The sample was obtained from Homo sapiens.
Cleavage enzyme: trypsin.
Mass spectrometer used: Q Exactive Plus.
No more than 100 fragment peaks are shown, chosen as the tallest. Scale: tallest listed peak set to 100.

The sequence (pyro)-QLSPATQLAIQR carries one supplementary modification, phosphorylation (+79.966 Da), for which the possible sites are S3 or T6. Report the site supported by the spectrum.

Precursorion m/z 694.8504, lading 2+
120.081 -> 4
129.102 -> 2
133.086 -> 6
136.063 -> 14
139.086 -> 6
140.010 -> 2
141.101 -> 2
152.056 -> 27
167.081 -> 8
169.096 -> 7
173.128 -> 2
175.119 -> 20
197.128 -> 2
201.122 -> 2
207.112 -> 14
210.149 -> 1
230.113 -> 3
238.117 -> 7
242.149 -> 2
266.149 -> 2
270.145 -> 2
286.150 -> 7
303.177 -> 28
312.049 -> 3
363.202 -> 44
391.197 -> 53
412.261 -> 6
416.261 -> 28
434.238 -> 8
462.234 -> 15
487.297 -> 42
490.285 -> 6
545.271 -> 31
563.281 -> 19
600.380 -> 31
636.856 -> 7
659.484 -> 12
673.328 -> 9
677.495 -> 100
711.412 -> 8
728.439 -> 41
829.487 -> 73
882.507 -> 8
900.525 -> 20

y7 at 829.487 and y8 at 900.525 can be matched with the modification on S3, but not with it on T6. The site turns out to be S3: (pyro)-QLS(ph)PATQLAIQR.

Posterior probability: 0.99
Peaks accounted for:
y1 +R: 175.119
y2 +Q: 303.177
y3 +I: 416.261
y4 +A: 487.297
y5 +L: 600.380
y6 +Q: 728.439
y7 +T: 829.487
y8 +A: 900.525
y2-NH3: 286.150
y6-NH3: 711.412
y8-H2O: 882.507
y9-H2O++: 490.285
b2-H2O: 207.112
b4-H3PO4: 391.197
b5-H3PO4: 462.234
b6-H3PO4: 563.281
a2: 197.128
int PA-CO: 141.101
int PA: 169.096
int TQ: 230.113
int QL: 242.149
int PAT: 270.145